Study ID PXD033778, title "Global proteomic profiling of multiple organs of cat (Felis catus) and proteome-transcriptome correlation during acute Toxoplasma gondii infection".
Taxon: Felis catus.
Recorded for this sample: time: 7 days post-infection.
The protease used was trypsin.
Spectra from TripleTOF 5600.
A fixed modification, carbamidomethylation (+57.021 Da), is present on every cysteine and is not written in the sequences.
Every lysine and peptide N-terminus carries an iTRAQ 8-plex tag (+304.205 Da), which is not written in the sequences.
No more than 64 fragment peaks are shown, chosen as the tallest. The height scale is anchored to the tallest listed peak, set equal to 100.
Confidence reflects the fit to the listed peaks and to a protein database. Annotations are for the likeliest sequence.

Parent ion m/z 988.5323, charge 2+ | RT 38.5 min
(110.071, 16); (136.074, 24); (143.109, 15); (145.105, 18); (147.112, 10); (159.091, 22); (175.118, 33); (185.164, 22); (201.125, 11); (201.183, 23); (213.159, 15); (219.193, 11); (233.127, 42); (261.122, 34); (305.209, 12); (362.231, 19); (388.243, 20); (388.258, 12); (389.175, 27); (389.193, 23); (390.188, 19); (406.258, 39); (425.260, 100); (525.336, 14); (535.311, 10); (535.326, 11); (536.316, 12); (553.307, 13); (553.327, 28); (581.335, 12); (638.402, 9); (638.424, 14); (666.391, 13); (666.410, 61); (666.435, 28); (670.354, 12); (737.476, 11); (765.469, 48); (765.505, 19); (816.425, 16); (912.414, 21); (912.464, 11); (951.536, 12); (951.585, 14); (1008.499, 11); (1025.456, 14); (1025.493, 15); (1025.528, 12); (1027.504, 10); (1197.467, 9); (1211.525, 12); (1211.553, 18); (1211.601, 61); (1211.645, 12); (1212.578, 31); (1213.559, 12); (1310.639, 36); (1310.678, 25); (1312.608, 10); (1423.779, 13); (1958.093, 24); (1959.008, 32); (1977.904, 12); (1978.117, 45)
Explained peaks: 175.118 -> y1 +R; 425.260 -> y3 +HL; 912.414 -> y7; 1025.493 -> y8 +I; 1310.639 -> y10 +VW; 406.258 -> b1 +T; 553.327 -> b2 +F; 666.410 -> b3 +L; 765.469 -> b4 +V; 535.311 -> b2-H2O; 525.336 -> a2; 110.071 -> H immonium; 159.091 -> W immonium; 305.209 -> intact tag
Top candidate: TFLVWINEEDHLR, near certain, 99%
Mods: only the fixed ones; Chemical formula: C84[13C]7H138N23[15N]O25; Error: +1.5 ppm; Matched intensity: 33%; From protein: Creatine kinase B-type (CKB, A0ABI7XBY7); Position in protein: 307-319; Organism: Felis catus; Precursor neutral mass: 1975.050 Da; Order not fixed by the main ion series: N7-D10, H11-L12